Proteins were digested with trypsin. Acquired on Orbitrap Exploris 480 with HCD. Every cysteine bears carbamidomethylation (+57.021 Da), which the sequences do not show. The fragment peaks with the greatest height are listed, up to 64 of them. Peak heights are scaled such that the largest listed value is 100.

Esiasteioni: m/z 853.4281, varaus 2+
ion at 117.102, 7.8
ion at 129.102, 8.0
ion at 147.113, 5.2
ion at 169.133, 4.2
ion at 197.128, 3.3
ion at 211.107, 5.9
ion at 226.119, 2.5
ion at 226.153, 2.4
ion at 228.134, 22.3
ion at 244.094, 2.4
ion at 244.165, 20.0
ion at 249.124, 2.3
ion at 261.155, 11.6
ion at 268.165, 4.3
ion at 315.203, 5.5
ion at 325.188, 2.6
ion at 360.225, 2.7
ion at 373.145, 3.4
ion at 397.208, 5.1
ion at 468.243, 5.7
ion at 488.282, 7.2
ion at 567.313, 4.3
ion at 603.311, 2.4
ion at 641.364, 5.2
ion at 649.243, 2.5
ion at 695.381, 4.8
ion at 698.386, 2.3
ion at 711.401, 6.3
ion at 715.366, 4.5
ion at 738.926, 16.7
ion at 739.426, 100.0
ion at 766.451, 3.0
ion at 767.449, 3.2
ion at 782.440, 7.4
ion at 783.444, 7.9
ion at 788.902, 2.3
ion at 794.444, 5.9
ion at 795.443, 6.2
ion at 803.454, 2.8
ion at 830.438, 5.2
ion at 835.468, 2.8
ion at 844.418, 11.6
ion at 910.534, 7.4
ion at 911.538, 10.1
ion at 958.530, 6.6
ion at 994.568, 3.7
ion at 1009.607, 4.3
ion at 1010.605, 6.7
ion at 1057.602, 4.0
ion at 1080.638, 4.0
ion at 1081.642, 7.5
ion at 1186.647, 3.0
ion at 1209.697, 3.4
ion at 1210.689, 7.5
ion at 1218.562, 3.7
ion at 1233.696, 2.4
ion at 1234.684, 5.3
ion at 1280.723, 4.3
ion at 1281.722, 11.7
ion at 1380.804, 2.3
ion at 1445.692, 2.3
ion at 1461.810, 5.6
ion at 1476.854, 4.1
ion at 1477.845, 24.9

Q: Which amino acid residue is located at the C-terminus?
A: K, lysine.

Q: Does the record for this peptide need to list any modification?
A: None.

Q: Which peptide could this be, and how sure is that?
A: EFNEEVKNIDGAVNK, fairly high, 90%

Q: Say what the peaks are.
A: 129.102 is y1-H2O, 147.113 is y1, 249.124 is a2, 261.155 is y2, 360.225 is y3, 373.145 is b3-H2O, 488.282 is y5, 603.311 is y6, 649.243 is b5, 698.386 is y7-H2O, 715.366 is y13++, 788.902 is y14++, 830.438 is y8, 844.418 is precursor-H2O++, 958.530 is y9, 1057.602 is y10, 1186.647 is y11, 1218.562 is b10, 1445.692 is b13
Looks chimeric with: VQPVAEAVKAPVAEAPK, 2+, precursor 852.49. Ions: 228.134 is b2, 244.165 is y2, 315.203 is y3, 325.188 is b3, 711.401 is y7, 782.440 is y8, 794.444 is b8, 910.534 is y9, 1009.607 is y10, 1080.638 is y11, 1280.723 is y13